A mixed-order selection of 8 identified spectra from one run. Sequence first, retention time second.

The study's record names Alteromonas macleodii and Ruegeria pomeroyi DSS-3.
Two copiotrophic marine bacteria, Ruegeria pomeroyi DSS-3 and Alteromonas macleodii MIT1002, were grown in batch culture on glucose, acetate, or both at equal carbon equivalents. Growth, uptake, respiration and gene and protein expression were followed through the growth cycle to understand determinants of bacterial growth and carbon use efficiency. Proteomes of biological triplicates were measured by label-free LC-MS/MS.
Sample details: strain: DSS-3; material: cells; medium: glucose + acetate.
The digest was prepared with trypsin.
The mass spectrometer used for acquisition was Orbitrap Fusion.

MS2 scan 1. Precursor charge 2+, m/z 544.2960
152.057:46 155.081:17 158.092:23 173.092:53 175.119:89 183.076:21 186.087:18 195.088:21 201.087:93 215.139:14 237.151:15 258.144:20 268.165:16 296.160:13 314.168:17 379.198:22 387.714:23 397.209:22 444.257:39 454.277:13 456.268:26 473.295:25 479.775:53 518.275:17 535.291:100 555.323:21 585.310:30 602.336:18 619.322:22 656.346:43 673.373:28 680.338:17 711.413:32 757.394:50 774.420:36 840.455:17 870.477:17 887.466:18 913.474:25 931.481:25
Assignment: EALTAEAARR, probability 0.99
Matched peaks:
ion	m/z
y1-NH3	158.092
a2	173.092
y1	175.119
b2-H2O	183.076
b2	201.087
internal LT	215.139
b3-H2O	296.160
b3	314.168
y7-NH3++	379.198
y7++	387.714
b4-H2O	397.209
y8++	444.257
y4-NH3	456.268
y4	473.295
y9++	479.775
prec-H2O++	535.291
y5-NH3	585.310
y5	602.336
y6-NH3	656.346
y6	673.373
y7-NH3	757.394
y7	774.420
y8-NH3	870.477
b9	913.474
Eluted at 37.1 min

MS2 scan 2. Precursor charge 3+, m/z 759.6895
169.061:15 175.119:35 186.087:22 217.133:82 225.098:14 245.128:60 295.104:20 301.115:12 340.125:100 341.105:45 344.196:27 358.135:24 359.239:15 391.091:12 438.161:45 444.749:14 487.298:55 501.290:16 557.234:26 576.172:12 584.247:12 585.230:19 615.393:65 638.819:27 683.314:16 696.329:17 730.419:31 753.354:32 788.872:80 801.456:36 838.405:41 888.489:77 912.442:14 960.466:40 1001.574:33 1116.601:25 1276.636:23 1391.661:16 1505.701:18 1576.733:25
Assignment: QGGDPFVANDC[Carbamidomethyl]DLSADKGAAIR, probability 0.99
Matched peaks:
ion	m/z
b2-NH3	169.061
y1	175.119
b2	186.087
internal PF-CO	217.133
b3-H2O	225.098
internal PF	245.128
internal AND	301.115
b4-H2O	340.125
b4-NH3	341.105
internal PFV	344.196
b4	358.135
y3	359.239
internal DC[Carbamidomethyl]D	391.091
b5-NH3	438.161
y9++	444.749
y5	487.298
y10++	501.290
b6-H2O	584.247
b6-NH3	585.230
y6	615.393
y12++	638.819
b7-H2O	683.314
y13++	696.329
y7	730.419
y14++	753.354
y15++	788.872
y8	801.456
y16++	838.405
y9	888.489
y18++	960.466
y10	1001.574
y11	1116.601
y12	1276.636
y13	1391.661
y14	1505.701
y15	1576.733
Eluted at 76.2 min

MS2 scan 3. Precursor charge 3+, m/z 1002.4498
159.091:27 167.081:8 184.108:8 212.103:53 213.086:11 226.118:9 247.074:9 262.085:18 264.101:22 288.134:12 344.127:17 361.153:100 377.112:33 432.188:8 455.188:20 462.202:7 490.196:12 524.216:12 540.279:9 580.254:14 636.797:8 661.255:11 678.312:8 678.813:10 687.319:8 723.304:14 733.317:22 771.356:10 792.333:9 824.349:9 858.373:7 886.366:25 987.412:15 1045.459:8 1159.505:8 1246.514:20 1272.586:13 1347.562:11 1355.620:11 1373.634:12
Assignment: TC[Carbamidomethyl]DIKDPSQNITWVTPQGGDGPNYPNM, probability 0.99
Matched peaks:
ion	m/z
imm. W	159.091
internal PN-CO	184.108
internal PN	212.103
internal DP	213.086
internal PQ	226.118
y2-NH3	247.074
b2	262.085
y2	264.101
internal TW	288.134
y3-NH3	344.127
y3	361.153
b3	377.112
internal GPNY	432.188
internal PQGGD	455.188
a4	462.202
b4	490.196
y4	524.216
internal PSQNI	540.279
b10++	580.254
b11++	636.797
b12-H2O++	678.312
b12-NH3++	678.813
b12++	687.319
b6	733.317
b13-H2O++	771.356
y7	792.333
b9	1045.459
b10	1159.505
y12	1246.514
b11	1272.586
y13	1347.562
b12-H2O	1355.620
b12	1373.634
Eluted at 100.3 min

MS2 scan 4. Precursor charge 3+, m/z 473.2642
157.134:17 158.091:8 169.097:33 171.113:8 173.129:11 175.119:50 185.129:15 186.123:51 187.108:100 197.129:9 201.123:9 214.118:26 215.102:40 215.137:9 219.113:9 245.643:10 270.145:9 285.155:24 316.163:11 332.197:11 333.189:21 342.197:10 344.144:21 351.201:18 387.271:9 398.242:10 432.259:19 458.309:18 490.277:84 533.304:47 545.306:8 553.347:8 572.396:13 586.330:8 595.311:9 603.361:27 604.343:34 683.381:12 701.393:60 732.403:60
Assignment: NVALFATPATVASR, probability 0.99
Matched peaks:
ion	m/z
internal AL-CO	157.134
y1-NH3	158.091
internal PA	169.097
internal VA	171.113
internal TV-CO	173.129
y1	175.119
internal AL	185.129
a2	186.123
internal TV	201.123
b2	214.118
internal FA	219.113
internal ATP	270.145
b3	285.155
y3-NH3	316.163
internal ALF	332.197
y3	333.189
y7-H2O++	342.197
y7++	351.201
b4	398.242
y4	432.259
y5	533.304
b5	545.306
y6-H2O	586.330
y6	604.343
y7-H2O	683.381
y7	701.393
Probably co-isolated: DVELPAFR [z=2] - b2 215.102, b3 344.144, y4 490.277, y5 603.361, y6 732.403
Eluted at 87.5 min

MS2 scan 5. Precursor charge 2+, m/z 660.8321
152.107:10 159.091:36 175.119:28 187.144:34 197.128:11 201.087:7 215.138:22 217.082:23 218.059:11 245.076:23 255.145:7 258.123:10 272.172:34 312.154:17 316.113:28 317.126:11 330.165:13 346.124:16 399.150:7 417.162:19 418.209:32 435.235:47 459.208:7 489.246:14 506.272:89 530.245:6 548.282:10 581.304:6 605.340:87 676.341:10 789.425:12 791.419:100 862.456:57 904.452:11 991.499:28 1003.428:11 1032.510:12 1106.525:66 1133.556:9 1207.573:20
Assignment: LTDEAWVAPYR, probability 0.99
Matched peaks:
ion	m/z
imm. W	159.091
y1	175.119
a2	187.144
b2-H2O	197.128
internal EA	201.087
b2	215.138
internal TD	217.082
internal DE	245.076
internal AW	258.123
b3-H2O	312.154
internal DEA	316.113
b3	330.165
internal TDE	346.124
internal TDEA	417.162
y3-NH3	418.209
y3	435.235
b4	459.208
y4-NH3	489.246
y4	506.272
b5	530.245
y5	605.340
y6	791.419
y7	862.456
y8	991.499
y9	1106.525
y10	1207.573
Probably co-isolated: WTQDLQFEPR [z=2] - y2 272.172, y4 548.282, y5 676.341, y6 789.425, y7 904.452, y8 1032.510, y9 1133.556
Eluted at 81.9 min

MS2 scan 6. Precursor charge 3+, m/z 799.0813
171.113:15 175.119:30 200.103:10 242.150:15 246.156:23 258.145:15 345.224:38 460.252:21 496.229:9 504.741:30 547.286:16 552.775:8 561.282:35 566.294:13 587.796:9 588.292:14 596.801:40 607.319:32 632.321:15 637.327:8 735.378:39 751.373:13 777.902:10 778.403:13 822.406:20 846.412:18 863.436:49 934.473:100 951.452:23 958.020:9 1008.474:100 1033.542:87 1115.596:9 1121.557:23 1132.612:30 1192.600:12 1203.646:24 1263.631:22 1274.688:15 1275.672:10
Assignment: SVIHEANAEGIAAVVAQQFDVAR, probability 0.99
Matched peaks:
ion	m/z
internal GI	171.113
y1	175.119
internal AQ	200.103
internal GIA	242.150
y2	246.156
y3	345.224
y4	460.252
b10-NH3++	496.229
b10++	504.741
b11++	561.282
b5	566.294
b12-H2O++	587.796
b12-NH3++	588.292
b12++	596.801
y5	607.319
b13++	632.321
b6	637.327
y6	735.378
b7	751.373
b8	822.406
y7-NH3	846.412
y7	863.436
y8	934.473
b9	951.452
b10	1008.474
y9	1033.542
b11	1121.557
y10	1132.612
b12	1192.600
y11	1203.646
b13	1263.631
y12	1274.688
Eluted at 121.8 min

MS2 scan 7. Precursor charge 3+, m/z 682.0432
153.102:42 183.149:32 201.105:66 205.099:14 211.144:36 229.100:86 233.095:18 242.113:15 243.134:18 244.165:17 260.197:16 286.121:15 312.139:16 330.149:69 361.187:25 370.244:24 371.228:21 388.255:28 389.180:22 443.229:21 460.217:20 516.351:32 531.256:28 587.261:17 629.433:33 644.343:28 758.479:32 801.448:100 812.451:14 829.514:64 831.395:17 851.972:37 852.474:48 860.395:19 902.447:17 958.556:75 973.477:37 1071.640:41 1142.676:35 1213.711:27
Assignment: IPMTPSGFAALEAELKQLK, probability 0.99
Matched peaks:
ion	m/z
a2	183.149
internal PM-CO	201.105
internal GF	205.099
b2	211.144
internal PM	229.100
internal MT	233.095
internal PSG	242.113
internal LE	243.134
y2	260.197
internal PMT-H2O	312.139
internal PMT	330.149
y3-H2O	370.244
y3-NH3	371.228
y3	388.255
internal PSGF	389.180
b4	443.229
internal PSGFA	460.217
y4	516.351
internal PSGFAA	531.256
y5	629.433
y6	758.479
y15++	801.448
y7	829.514
y16++	851.972
y16++ isotope	852.474
b9	902.447
y8	958.556
b10	973.477
y9	1071.640
y10	1142.676
y11	1213.711
Eluted at 126.1 min

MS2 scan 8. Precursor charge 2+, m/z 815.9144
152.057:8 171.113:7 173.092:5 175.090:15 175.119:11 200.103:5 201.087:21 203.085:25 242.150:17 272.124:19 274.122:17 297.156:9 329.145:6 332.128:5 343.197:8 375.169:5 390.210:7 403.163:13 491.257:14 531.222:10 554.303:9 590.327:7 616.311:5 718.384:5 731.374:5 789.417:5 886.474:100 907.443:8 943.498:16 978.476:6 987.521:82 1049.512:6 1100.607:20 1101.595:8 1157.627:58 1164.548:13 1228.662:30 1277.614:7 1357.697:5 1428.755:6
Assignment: AMAEAGITPAQVTGTGR, probability 0.99
Matched peaks:
ion	m/z
internal GI	171.113
internal AE-CO	173.092
a2	175.090
y1	175.119
internal AQ	200.103
internal AE	201.087
b2	203.085
internal AGI	242.150
internal AEA	272.124
b3	274.122
internal PAQ	297.156
internal AEAG	329.145
internal MAE	332.128
internal AGIT	343.197
a4	375.169
y4	390.210
b4	403.163
y5	491.257
b6	531.222
y6	590.327
y7	718.384
y8	789.417
y9	886.474
y10	987.521
y11	1100.607
y12	1157.627
y13	1228.662
y14	1357.697
y15	1428.755
Eluted at 67.9 min